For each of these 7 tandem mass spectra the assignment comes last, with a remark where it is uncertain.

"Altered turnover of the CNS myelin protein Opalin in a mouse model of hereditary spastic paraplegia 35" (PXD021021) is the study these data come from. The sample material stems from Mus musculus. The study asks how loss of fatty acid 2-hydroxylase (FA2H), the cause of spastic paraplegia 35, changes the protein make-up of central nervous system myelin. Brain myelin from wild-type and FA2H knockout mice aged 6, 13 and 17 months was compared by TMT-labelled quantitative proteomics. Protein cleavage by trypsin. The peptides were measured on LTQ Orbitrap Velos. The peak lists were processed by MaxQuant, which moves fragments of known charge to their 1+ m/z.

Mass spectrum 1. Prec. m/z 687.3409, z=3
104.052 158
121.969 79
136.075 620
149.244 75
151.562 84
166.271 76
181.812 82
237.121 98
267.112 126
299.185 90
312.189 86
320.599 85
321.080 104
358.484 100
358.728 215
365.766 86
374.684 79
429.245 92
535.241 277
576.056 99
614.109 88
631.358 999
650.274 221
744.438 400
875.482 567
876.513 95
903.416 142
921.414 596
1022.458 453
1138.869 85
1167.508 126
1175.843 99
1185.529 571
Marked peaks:
| m/z | ion |
|---|---|
| 104.05 | immonium M |
| 136.08 | immonium Y |
| 429.25 | b6-H2O++ |
| 535.24 | y3 |
| 631.36 | b4 |
| 650.27 | y4 |
| 744.44 | b5 |
| 875.48 | b6 |
| 903.42 | y7-H2O |
| 921.41 | y7 |
| 1022.46 | y8 |
| 1167.51 | y9-H2O |
| 1185.53 | y9 |
Top hit: K[+229.1629]GTDIMYTGTLDC[+71.0371]WR
Probability correct: 0.95
Could also be: none
Modified residues: a TMT 6/10/11-plex tag on K1 and propionamide on C13 | Molecular formula: C87[13C]4H143N22[15N]O27S2 | Calculated mass: 2059.0070 Da | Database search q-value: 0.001 | Taxon: Mus musculus | Precursor neutral mass: 2059.001 Da | Residues whose order the peaks leave open: K1-D4, G9-L11, C13-R15

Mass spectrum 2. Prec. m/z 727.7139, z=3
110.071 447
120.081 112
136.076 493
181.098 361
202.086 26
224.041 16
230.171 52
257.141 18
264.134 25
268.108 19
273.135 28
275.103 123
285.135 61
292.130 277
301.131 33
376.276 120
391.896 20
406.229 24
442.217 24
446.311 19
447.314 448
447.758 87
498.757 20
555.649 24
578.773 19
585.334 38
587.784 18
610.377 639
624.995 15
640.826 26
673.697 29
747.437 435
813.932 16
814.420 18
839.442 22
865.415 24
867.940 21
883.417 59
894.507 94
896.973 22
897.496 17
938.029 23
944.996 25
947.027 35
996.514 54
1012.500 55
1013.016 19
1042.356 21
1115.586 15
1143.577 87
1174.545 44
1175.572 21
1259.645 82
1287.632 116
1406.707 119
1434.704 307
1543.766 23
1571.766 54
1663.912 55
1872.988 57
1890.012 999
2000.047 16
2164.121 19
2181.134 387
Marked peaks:
| m/z | ion |
|---|---|
| 110.07 | immonium H |
| 120.08 | immonium F |
| 136.08 | immonium Y |
| 230.17 | whole tag |
| 257.14 | int(FH-CO) |
| 264.13 | a2 |
| 273.14 | int(HY-CO) |
| 275.10 | b2-NH3 |
| 285.14 | int(FH) |
| 292.13 | b2 |
| 301.13 | int(HY) |
| 376.28 | y1 |
| 447.31 | y2 |
| 447.76 | y5++ |
| 578.77 | b11-H2O++ |
| 587.78 | b11++ |
| 610.38 | y3 |
| 747.44 | y4 |
| 894.51 | y5 |
| 896.97 | y14++ |
| 1174.55 | b11 |
| 1259.65 | a12 |
| 1287.63 | b12 |
| 1406.71 | a13 |
| 1434.70 | b13 |
| 1543.77 | a14 |
| 1571.77 | b14 |
| 1663.91 | y13 |
| 1872.99 | y15-NH3 |
| 1890.01 | y15 |
| 2000.05 | y16-H2O |
| 2181.13 | precursor |
Top hit: YQPEGGRDAISIFHYAK[+229.1629]
Probability correct: 0.99
Could also be: none
Modified residues: a TMT 6/10/11-plex tag on K17 | Molecular formula: C97[13C]4H150N25[15N]O28 | Calculated mass: 2180.1217 Da | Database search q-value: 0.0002 | Taxon: Mus musculus | Precursor neutral mass: 2180.120 Da | Residues whose order the peaks leave open: Y1-Q2, G5-S11

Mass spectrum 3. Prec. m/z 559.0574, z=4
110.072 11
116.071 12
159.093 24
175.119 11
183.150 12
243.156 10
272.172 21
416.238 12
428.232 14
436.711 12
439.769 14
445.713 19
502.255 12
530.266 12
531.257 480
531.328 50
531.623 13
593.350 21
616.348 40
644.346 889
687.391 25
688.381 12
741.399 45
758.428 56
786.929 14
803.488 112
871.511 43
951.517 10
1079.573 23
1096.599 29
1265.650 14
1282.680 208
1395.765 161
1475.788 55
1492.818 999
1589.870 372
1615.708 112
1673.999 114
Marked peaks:
| m/z | ion |
|---|---|
| 110.07 | immonium H |
| 159.09 | immonium W |
| 175.12 | y1 |
| 272.17 | y2 |
| 416.24 | b2 |
| 428.23 | y9+++ |
| 439.77 | y7++ |
| 531.26 | b3 |
| 616.35 | a4 |
| 644.35 | b4 |
| 741.40 | b5 |
| 786.93 | y12-NH3++ |
| 1079.57 | y8-NH3 |
| 1096.60 | y8 |
| 1265.65 | y9-NH3 |
| 1282.68 | y9 |
| 1395.77 | y10 |
| 1475.79 | y11-NH3 |
| 1492.82 | y11 |
| 1589.87 | y12 |
Top hit: [+229.1629]-EGDLPPLWW[+31.9898]HIVTRPR
Probability correct: 0.90
Could also be: none
Modified residues: a TMT 6/10/11-plex tag on the N-terminus and dioxidation on W9 | Molecular formula: C101[13C]4H158N27[15N]O26 | Calculated mass: 2232.2007 Da | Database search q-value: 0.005 | Taxon: Mus musculus | Precursor neutral mass: 2232.200 Da | Residues whose order the peaks leave open: E1-G2, H10-R14

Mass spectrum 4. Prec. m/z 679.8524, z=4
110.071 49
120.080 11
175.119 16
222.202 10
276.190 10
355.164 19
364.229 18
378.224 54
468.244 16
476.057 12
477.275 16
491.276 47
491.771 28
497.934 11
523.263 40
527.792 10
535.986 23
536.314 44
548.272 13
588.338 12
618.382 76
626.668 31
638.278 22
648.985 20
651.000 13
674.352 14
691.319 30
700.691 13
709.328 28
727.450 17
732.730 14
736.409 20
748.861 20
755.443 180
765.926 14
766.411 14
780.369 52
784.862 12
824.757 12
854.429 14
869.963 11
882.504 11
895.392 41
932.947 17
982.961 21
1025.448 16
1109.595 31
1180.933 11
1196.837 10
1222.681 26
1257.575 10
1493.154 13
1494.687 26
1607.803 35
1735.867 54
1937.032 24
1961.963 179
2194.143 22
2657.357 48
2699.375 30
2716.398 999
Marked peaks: no assignments
Top hit: unknown
Precursor neutral mass: 2715.380 Da

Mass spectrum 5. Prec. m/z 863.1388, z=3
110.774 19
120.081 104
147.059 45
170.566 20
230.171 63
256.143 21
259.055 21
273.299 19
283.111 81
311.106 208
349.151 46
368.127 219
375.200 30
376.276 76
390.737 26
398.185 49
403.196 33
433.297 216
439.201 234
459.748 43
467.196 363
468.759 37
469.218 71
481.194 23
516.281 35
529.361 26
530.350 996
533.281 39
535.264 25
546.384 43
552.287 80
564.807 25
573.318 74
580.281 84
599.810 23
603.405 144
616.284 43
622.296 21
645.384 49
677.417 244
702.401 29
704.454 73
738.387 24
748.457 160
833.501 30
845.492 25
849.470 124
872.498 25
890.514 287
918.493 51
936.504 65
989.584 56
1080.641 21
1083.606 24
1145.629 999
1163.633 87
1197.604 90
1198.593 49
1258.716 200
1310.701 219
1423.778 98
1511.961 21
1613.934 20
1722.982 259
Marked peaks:
| m/z | ion |
|---|---|
| 120.08 | immonium F |
| 230.17 | whole tag |
| 349.15 | int(SFN) |
| 376.28 | y1 |
| 433.30 | y2 |
| 439.20 | int(GFSF) |
| 529.36 | y3-NH3 |
| 546.38 | y3 |
| 573.32 | y9-H2O++ |
| 603.41 | y4 |
| 645.38 | b4 |
| 702.40 | b5 |
| 704.45 | y5 |
| 833.50 | y6 |
| 849.47 | b6 |
| 872.50 | y7-H2O |
| 890.51 | y7 |
| 918.49 | b7-H2O |
| 936.50 | b7 |
| 989.58 | y8 |
| 1145.63 | y9-H2O |
| 1163.63 | y9 |
| 1197.60 | b9 |
| 1258.72 | y10-H2O |
| 1310.70 | b10 |
| 1423.78 | b11 |
Top hit: [+229.1629]-SVTQGFSFNILC[+71.0371]VGETGIGK[+229.1629] isolated at M+1
Probability correct: 0.99
Could also be: none
Modified residues: a TMT 6/10/11-plex tag on the N-terminus, propionamide on C12 and a TMT 6/10/11-plex tag on K20 | Molecular formula: C110[13C]8H190N26[15N]2O34S | Calculated mass: 2585.3929 Da | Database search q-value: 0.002 | Taxon: Mus musculus | Precursor neutral mass: 2586.395 Da (M+1 peak) | Residues whose order the peaks leave open: S1-Q4, F8-N9

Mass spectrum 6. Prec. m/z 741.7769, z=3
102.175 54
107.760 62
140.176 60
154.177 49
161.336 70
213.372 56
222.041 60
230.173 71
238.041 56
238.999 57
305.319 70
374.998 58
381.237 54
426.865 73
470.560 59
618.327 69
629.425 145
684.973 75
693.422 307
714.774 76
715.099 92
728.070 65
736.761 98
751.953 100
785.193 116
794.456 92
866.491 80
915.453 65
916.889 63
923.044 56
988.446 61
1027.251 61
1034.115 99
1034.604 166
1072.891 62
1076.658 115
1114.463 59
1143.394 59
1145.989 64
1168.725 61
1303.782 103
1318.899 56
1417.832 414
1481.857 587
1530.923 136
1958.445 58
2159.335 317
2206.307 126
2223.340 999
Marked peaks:
| m/z | ion |
|---|---|
| 230.17 | whole tag |
| 629.43 | y4-CH4SO |
| 693.42 | y4 |
| 794.46 | b10++ |
| 1034.60 | y7 |
| 1076.66 | b5 |
| 1303.78 | b7 |
| 1417.83 | b8 |
| 1530.92 | b9 |
| 2223.34 | precursor |
Top hit: [+229.1629]-K[+229.1629]GW[+31.9898]LTINNIGIM[+15.9949]K[+229.1629]
Probability correct: 0.85
Could also be: none
Modified residues: a TMT 6/10/11-plex tag on the N-terminus, a TMT 6/10/11-plex tag on K1, dioxidation on W3, oxidation on M12 and a TMT 6/10/11-plex tag on K13 | Molecular formula: C92[13C]12H174N21[15N]3O26S | Calculated mass: 2222.3065 Da | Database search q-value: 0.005 | Taxon: Mus musculus | Precursor neutral mass: 2222.309 Da | Residues whose order the peaks leave open: K1-T5, I11-K13

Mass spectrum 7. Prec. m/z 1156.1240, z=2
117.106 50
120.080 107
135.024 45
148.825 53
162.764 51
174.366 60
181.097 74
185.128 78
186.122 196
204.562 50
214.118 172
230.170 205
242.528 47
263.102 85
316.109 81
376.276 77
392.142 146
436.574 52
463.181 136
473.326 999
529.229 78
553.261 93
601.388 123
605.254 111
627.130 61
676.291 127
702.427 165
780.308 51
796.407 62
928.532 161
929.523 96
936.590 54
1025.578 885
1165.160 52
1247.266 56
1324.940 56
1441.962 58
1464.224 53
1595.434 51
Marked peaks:
| m/z | ion |
|---|---|
| 120.08 | immonium F |
| 185.13 | int(AI) |
| 186.12 | a2 |
| 214.12 | b2 |
| 230.17 | whole tag |
| 263.10 | int(FD) |
| 376.28 | y1 |
| 392.14 | int(FDE) |
| 463.18 | int(FDEA) |
| 473.33 | y2 |
| 553.26 | int(PPETQ) |
| 601.39 | y3 |
| 605.25 | b5 |
| 676.29 | b6 |
| 702.43 | y4 |
| 928.53 | y6 |
| 1025.58 | y7 |
Top hit: NVFDEAILAALEPPETQPK[+229.1629]
Probability correct: 0.99
Could also be: none
Modified residues: a TMT 6/10/11-plex tag on K19 | Molecular formula: C102[13C]4H168N23[15N]O33 | Calculated mass: 2310.2310 Da | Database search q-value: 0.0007 | Taxon: Mus musculus | Precursor neutral mass: 2310.233 Da | Residues whose order the peaks leave open: N1-V2, F3-E5, I7-E12, P14-E15